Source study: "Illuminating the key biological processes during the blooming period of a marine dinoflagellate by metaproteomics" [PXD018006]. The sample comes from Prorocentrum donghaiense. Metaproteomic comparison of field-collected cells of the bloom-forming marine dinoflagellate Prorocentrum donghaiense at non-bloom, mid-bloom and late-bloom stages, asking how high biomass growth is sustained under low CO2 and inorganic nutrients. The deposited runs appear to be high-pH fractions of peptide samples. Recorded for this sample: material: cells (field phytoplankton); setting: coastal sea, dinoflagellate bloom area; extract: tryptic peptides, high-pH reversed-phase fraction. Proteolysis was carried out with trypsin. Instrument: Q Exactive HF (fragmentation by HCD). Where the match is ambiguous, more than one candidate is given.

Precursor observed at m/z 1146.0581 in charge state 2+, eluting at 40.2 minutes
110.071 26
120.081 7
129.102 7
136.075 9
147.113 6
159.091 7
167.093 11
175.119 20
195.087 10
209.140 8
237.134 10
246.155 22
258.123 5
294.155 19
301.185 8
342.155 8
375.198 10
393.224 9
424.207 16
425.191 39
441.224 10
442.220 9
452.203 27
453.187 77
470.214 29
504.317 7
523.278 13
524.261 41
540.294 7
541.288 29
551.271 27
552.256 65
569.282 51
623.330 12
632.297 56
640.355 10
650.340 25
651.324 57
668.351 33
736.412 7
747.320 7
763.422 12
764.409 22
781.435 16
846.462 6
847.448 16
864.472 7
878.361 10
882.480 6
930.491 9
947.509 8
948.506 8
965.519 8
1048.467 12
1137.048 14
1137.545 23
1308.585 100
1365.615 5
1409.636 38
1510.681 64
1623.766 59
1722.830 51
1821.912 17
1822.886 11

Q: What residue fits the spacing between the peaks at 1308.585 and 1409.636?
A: With a residue mass of 101.048, threonine (T) matches the gap of 101.051.

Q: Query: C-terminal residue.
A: Arginine, written R.

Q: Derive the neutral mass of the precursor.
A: The value is 2290.102 Da, the product of (m/z − 1.00728) and 2.

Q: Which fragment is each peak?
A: immonium H 110.071, immonium F 120.081, immonium Y 136.075, GH-CO internal 167.093, y(1) 175.119, GH internal 195.087, HV-CO internal 209.140, HV internal 237.134, y(2) 246.155, b(2)-H2O 258.123, GHV internal 294.155, FGH internal 342.155, y(3) 375.198, GHVV internal 393.224, FGHV internal 441.224, a(4) 442.220, b(4)-H2O 452.203, b(4)-NH3 453.187, b(4) 470.214, a(5) 541.288, b(5)-H2O 551.271, b(5)-NH3 552.256, b(5) 569.282, y(5) 632.297, a(6) 640.355, b(6)-H2O 650.340, b(6)-NH3 651.324, b(6) 668.351, y(6) 747.320, b(7)-H2O 763.422, b(7)-NH3 764.409, b(7) 781.435, b(8)-H2O 864.472, y(7) 878.361, b(8) 882.480, b(9)-H2O 965.519, y(9) 1048.467, precursor-H2O²⁺ 1137.048, precursor-NH3²⁺ 1137.545, y(11) 1308.585, y(12) 1409.636, y(13) 1510.681, y(14) 1623.766, y(15) 1722.830, y(16) 1821.912

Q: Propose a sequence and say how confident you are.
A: QFGHVVLTTPYGIMDQEEAR
Certainty: 99%
Alternative assignments: none found